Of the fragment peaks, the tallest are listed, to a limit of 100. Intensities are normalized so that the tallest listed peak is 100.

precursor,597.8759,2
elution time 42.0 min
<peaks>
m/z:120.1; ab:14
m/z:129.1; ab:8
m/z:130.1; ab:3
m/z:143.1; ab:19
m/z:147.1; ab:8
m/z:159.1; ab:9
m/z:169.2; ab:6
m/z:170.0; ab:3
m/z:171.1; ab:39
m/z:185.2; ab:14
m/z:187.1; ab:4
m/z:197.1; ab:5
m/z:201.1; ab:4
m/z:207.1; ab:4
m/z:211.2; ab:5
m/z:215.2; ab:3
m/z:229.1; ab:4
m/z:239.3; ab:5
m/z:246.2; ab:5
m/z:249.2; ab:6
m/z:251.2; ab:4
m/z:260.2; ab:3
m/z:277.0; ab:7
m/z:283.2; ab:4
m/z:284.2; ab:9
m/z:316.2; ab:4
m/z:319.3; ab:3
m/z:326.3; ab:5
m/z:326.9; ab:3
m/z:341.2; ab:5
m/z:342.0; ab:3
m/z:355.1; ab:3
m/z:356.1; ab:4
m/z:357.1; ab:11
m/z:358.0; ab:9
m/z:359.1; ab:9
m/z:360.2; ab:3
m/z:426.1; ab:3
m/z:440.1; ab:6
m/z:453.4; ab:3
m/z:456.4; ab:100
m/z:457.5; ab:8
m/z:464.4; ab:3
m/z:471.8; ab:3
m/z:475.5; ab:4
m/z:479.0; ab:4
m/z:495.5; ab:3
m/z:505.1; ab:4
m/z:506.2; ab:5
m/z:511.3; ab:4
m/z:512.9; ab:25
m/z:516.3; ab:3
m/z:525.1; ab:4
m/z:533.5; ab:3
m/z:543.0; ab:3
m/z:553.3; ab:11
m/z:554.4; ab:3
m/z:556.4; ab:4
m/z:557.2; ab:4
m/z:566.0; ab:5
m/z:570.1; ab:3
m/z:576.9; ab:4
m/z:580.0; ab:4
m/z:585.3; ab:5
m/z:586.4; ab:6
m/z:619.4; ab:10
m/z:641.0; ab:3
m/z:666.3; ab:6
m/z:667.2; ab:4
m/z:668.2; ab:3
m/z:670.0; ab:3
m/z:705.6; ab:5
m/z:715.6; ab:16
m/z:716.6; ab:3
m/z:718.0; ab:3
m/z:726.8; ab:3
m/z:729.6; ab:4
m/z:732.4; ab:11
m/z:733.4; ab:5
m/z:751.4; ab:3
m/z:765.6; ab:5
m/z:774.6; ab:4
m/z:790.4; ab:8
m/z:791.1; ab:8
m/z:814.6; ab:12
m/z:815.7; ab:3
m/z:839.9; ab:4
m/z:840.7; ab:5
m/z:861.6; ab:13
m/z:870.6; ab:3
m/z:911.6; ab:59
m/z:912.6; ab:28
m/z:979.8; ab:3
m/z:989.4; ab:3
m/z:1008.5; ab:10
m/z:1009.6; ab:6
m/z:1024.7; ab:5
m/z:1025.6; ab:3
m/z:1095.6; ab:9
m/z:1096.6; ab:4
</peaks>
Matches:
1. AVLPVENIIVK, 99%
PTMs: none | Formula: C56H99N13O15 | Calculated mass: 1193.7384 Da | Intensity explained: 48% | Bond coverage: 8 of 10 | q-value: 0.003 | Protein match: Copper amine oxidase domain protein (Ccel_1126, B8HZY4) | Residues: 101-111 | Observed mass: 1193.737 Da | Specificity: one end was not made by the enzyme
Peak assignments: y1-H2O at 129.1, a2 at 143.1, y1 at 147.1, b2 at 171.1, y2-NH3 at 229.1, y2 at 246.2, b3 at 284.2, y3-H2O at 341.2, y3 at 359.1, y3 13C at 360.2, y8++ at 456.4, y9++ at 512.9, y5 at 586.4, y6 at 715.6, y6 13C at 716.6, y7 at 814.6, y7 13C at 815.7, y8 at 911.6, y8 13C at 912.6, y9 at 1024.7, y9 13C at 1025.6

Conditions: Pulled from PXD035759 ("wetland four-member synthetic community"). A four-species synthetic wetland community (cellulolytic fermenter, sulfate reducer, hydrogenotrophic and acetoclastic methanogens) was grown on cellulose for 7 days, with or without daily sulfate addition, to study cross-feeding and the response to sulfate intrusion. The sample: organism: Ruminiclostridium cellulolyticum + Desulfovibrio vulgaris + Methanospirillum hungatei + Methanosaeta concilii; strain: H10 + Hildenborough + JF-1 + GP6; material: cells (quad-culture cell pellet); medium: modified VM medium with 10 g/L cellulose. The sample was digested using trypsin. Mass spectrometer LTQ Orbitrap Elite, fragmentation HCD. Expect fragment mass errors of up to 0.5 m/z.